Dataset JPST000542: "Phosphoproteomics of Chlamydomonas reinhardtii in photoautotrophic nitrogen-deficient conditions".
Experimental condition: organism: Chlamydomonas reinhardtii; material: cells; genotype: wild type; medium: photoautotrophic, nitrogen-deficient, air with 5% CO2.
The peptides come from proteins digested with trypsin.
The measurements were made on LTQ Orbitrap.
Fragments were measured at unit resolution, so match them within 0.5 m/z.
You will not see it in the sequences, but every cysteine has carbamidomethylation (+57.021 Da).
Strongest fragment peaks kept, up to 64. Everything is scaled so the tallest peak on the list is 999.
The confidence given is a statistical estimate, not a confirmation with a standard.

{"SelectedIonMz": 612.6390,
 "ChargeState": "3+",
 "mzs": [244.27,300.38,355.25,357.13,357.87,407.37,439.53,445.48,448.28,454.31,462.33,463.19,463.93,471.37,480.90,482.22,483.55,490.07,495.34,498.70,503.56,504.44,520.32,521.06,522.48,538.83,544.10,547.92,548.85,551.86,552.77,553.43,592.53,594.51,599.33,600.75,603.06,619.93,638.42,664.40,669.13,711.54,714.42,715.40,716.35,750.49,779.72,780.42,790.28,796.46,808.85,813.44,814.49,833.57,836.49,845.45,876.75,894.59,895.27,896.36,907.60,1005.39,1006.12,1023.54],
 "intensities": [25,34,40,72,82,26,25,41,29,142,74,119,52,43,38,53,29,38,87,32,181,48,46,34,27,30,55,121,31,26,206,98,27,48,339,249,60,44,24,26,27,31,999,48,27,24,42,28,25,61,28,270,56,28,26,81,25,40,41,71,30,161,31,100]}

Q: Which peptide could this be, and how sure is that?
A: {"EKLES[+79.9663]LDQVDPELLK": "secure, 99%"}

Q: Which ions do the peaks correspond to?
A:
y6^2+ 357.87
y7^2+ 407.37
b7^2+ 448.28
b8-H3PO4^2+ 463.19
y8^2+ 471.37
b4-H2O 482.22
b8-H2O^2+ or b8-NH3^2+ 503.56
b9-H2O^2+ 552.77
y5 599.33
y6 714.42
y6 isotope 715.40
b6 780.42
y7 813.44
y7 isotope 814.49
b7 895.27
b8-H2O 1005.39
b8 1023.54

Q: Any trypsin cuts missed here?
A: 1 found, after K2.

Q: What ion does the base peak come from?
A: At m/z 714.42: y6, corresponding to the last 6 residues (DPELLK), charge 1+.

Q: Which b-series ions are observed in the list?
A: b6, b7 and b8.

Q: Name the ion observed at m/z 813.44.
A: Peak m/z 813.44 -> y7: the last 7 residues (VDPELLK), charge 1+.